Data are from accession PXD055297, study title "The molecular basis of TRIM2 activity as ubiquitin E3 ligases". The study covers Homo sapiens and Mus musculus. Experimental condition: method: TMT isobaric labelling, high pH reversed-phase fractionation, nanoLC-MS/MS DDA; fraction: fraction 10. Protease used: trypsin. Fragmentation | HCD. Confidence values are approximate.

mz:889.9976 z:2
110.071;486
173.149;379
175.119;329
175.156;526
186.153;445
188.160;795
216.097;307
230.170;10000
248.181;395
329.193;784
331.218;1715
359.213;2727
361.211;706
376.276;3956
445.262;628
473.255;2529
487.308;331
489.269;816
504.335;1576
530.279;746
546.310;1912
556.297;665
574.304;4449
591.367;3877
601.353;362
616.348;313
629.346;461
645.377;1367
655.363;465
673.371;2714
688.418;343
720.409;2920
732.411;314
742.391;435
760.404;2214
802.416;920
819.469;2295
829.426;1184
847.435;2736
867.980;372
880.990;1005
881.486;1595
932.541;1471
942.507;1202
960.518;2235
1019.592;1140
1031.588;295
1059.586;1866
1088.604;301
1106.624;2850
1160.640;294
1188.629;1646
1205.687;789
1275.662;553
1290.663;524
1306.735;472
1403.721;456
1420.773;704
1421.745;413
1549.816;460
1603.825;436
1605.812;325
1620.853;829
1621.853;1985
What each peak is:
| m/z | ion |
|---|---|
| 216.097 | int NT |
| 230.170 | tag ion |
| 331.218 | a1 |
| 359.213 | b1 |
| 376.276 | y1 |
| 445.262 | a2 |
| 473.255 | b2 |
| 487.308 | y2-NH3 |
| 504.335 | y2 |
| 546.310 | a3 |
| 556.297 | b3-H2O |
| 574.304 | b3 |
| 591.367 | y3 |
| 645.377 | a4 |
| 655.363 | b4-H2O |
| 673.371 | b4 |
| 720.409 | y4 |
| 732.411 | a5 |
| 742.391 | b5-H2O |
| 760.404 | b5 |
| 819.469 | y5 |
| 829.426 | b6-H2O |
| 847.435 | b6 |
| 880.990 | parent-H2O++ |
| 881.486 | parent-NH3++ |
| 942.507 | b7-H2O |
| 960.518 | b7 |
| 1019.592 | y7 |
| 1031.588 | a8 |
| 1059.586 | b8 |
| 1088.604 | y8-H2O |
| 1106.624 | y8 |
| 1160.640 | a9 |
| 1188.629 | b9 |
| 1205.687 | y9 |
| 1275.662 | b10 |
| 1306.735 | y10 |
| 1403.721 | b11 |
| 1420.773 | y11 |
Candidate peptides: {"[TMT6plex]-ENTVSSLVESQK[TMT6plex]": "very high"}
Mods: a TMT 6/10/11-plex tag on the N-terminus and a TMT 6/10/11-plex tag on K12; Molecular formula: C70[13C]8H133N17[15N]2O27; Error: -1.2 ppm; Cleavages seen: 11 of 11; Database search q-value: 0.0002; Species: Mus musculus; Neutral mass: 1777.981 Da; Stretches of unproven order: none